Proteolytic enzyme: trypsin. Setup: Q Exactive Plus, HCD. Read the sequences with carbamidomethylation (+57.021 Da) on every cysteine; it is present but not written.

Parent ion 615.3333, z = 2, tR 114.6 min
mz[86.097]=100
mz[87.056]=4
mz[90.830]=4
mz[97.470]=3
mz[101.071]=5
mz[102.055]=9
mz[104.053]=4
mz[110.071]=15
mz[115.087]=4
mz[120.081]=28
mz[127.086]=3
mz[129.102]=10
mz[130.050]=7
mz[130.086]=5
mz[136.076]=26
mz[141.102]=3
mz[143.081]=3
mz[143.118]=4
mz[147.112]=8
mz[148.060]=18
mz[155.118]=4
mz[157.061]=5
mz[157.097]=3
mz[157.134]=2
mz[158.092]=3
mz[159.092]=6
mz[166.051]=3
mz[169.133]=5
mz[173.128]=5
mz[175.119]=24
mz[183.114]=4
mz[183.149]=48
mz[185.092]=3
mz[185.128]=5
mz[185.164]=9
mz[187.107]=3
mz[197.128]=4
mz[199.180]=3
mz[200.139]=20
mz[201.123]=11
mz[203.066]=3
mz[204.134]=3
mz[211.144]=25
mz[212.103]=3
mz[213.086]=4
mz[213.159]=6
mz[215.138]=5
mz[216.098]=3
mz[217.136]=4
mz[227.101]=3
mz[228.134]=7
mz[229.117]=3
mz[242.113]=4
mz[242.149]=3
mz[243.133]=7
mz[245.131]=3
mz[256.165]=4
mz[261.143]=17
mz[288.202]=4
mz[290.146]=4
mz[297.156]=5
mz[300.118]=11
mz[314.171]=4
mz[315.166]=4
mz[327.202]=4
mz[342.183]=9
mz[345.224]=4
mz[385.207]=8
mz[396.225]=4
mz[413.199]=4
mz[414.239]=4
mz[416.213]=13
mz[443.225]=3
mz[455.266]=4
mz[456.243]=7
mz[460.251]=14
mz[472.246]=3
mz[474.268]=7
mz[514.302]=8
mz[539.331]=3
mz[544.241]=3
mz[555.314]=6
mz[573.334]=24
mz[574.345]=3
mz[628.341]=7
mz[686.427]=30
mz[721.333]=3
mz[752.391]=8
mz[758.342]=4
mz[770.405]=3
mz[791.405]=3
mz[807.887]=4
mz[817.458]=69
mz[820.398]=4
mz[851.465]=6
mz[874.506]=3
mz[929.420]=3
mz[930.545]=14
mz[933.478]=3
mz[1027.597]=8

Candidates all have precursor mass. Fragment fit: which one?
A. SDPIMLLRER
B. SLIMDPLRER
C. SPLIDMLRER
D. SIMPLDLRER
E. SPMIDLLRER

A. Matched fragment ions of the b and y series: 11 for A, 3 for B, 3 for C, 3 for D and 5 for E.

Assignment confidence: probable
Ions assigned: Imm-L/I 86.10, y6 817.46, y5 686.43, y4 573.33, y1 175.12, y3 460.25, y7 930.55, b3 300.12, Imm-E 102.06, int PIM 342.18, b7-H2O 752.39, a4 385.21, y8 1027.60, y8²⁺ 514.30, Imm-M 104.05, b4 413.20, int PIML 455.27, b2 203.07, b7 770.41, y1-NH3 158.09, b5 544.24, y3-NH3 443.23